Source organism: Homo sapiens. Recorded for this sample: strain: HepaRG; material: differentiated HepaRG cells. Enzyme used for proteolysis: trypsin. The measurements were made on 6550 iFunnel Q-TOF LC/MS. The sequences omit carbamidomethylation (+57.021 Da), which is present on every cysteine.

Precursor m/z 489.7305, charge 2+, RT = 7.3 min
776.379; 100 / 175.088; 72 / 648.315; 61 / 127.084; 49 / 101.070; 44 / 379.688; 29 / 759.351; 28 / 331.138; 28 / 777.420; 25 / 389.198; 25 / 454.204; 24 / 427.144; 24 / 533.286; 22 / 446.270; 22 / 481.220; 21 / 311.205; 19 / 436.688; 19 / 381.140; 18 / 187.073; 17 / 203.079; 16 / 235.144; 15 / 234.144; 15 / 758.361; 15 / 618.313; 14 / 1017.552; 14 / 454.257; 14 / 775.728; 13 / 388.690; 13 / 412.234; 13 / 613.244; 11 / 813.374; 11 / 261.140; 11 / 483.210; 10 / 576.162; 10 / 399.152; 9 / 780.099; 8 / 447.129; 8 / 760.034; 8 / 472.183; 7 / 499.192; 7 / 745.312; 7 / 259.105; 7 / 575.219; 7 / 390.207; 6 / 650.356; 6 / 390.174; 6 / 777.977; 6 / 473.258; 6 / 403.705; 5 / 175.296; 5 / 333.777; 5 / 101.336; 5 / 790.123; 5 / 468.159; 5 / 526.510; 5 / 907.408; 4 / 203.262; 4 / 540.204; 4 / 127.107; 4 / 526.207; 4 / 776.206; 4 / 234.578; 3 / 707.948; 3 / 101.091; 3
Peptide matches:
- AMQDAEVSK (prob. 0.99)
Mods: none; Monoisotopic mass: 977.4488 Da; Precursor mass error: -2.4 ppm; Bond coverage: 5 of 8; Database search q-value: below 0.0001; Protein match: Stress-70 protein, mitochondrial (HSPA9, P38646); Residues whose order the peaks leave open: A5-V7, S8-K9
Identified fragments: 776.38 y7, 175.09 a2, 648.32 y6, 101.07 imm Q, 379.69 y7-H2O++, 759.35 y7-NH3, 331.14 b3, 454.20 y8++, 533.29 y5, 481.22 p-NH3++, 203.08 b2, 234.14 y2, 758.36 y7-H2O, 388.69 y7++, 499.19 b5-H2O, 745.31 b7, 907.41 y8